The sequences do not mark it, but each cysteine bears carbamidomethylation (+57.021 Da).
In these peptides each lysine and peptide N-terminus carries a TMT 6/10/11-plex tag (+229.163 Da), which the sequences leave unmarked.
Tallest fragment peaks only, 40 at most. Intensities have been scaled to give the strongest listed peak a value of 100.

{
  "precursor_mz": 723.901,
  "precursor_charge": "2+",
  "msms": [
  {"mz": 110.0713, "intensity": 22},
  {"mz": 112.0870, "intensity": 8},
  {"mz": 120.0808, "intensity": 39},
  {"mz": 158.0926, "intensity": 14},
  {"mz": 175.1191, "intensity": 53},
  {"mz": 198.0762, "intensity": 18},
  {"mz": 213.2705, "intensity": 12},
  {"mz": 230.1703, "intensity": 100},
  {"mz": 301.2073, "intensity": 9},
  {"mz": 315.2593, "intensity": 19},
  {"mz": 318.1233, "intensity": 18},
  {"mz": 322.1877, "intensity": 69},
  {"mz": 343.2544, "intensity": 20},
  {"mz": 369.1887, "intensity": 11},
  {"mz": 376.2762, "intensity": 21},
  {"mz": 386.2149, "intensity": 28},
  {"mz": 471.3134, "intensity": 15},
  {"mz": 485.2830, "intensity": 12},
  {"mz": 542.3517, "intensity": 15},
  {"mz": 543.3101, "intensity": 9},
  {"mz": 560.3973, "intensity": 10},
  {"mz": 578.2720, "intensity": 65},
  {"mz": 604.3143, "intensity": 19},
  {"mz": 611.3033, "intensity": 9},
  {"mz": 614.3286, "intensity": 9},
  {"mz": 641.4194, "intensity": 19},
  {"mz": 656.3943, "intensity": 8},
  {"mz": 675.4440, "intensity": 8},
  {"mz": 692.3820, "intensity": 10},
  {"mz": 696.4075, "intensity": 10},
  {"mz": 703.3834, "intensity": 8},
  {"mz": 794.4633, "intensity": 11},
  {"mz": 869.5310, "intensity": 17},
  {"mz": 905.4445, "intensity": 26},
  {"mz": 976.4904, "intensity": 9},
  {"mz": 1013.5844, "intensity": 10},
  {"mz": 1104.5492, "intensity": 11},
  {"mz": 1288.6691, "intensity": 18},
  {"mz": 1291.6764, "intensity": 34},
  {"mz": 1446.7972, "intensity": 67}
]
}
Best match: IQAVIDSGVCR
Estimated probability: 99%
Formula: C58[13C]4H108N17[15N]O19S
Intensity explained: 55%
Bond coverage: 7 of 10
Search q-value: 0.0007
Observed mass: 1445.787 Da
Order not fixed by the main ion series: I5-D6, S7-G8, V9-C10
Assignments: imm. R-NH3 = 112.0870, y1-NH3+ = 158.0926, y1+ = 175.1191, tag ion = 230.1703, a1+ = 315.2593, y2-NH3+ = 318.1233, b1+ = 343.2544, b2+ = 471.3134, b3+ = 542.3517, y5+ = 578.2720, b4+ = 641.4194, b6+ = 869.5310, y8+ = 905.4445, y9+ = 976.4904, b8+ = 1013.5844, y10+ = 1104.5492, precursor+ = 1446.7972

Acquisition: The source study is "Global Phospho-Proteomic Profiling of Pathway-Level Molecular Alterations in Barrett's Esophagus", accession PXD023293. Source organism: Homo sapiens. The sample: material: esophageal biopsy; multiplexed: Barrett's esophagus, paired adjacent normal and non-Barrett's control biopsies. Digested with trypsin. Acquired on Q Exactive HF-X. Fragment m/z values are singly charged equivalents where a charge could be assigned, and as recorded otherwise.